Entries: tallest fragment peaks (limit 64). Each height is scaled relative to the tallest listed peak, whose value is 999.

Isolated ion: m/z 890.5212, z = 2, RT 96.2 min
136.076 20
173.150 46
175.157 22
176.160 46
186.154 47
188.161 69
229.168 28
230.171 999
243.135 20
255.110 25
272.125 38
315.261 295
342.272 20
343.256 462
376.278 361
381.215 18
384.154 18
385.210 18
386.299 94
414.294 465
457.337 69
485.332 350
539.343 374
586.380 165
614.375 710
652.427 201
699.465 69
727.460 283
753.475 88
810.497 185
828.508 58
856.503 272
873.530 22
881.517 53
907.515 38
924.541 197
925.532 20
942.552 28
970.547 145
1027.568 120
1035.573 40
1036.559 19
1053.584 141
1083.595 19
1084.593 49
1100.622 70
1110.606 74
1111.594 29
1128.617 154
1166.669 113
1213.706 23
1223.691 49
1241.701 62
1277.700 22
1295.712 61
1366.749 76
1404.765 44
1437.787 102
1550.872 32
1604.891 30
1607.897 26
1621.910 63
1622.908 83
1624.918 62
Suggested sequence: (tmt)-LAAELENGTLYK(tmt)
Probability correct: 99%
Modifications: a TMT 6/10/11-plex tag on the N-terminus and a TMT 6/10/11-plex tag on K12
Calculated mass: 1779.0184 Da
Share of listed intensity explained: 91%
Bond coverage: 11 of 11
From protein: Rubrerythrin (Dhaf_0382, B8G1S6)
Precursor neutral mass: 1779.028 Da
Order not fixed by the main ion series: none
Fragment matches: 376.278 is y1, 539.343 is y2, 652.427 is y3, 753.475 is y4, 810.497 is y5, 924.541 is y6, 1053.584 is y7, 1166.669 is y8, 1295.712 is y9, 1366.749 is y10, 1437.787 is y11, 343.256 is b1, 414.294 is b2, 485.332 is b3, 614.375 is b4, 727.460 is b5, 856.503 is b6, 970.547 is b7, 1027.568 is b8, 1128.617 is b9, 1241.701 is b10, 1404.765 is b11, 907.515 is y6-17, 1035.573 is y7-18, 1036.559 is y7-17, 1277.700 is y9-18, 1110.606 is b9-18, 1111.594 is b9-17, 1223.691 is b10-18, 315.261 is a1, 386.299 is a2, 457.337 is a3, 586.380 is a4, 699.465 is a5, 828.508 is a6, 942.552 is a7, 1100.622 is a9, 1213.706 is a10, 881.517 is precursor-18^2, 243.135 is int. EL, 272.125 is int. AAE, 385.210 is int. AAEL, 136.076 is Y immonium, 230.171 is cleaved tag

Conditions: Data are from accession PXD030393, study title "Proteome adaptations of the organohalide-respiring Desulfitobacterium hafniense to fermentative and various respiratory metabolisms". Species: Desulfitobacterium hafniense DCB-2. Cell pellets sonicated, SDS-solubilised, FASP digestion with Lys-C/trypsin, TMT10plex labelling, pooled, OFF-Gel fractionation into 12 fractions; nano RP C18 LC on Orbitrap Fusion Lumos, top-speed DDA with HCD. The sample: strain: DCB-2; material: cells; extract: OFF-Gel peptide fraction; fraction: 02. Cleavage enzyme: trypsin. For these measurements the instrument was Orbitrap Fusion Lumos and fragmentation was done by HCD.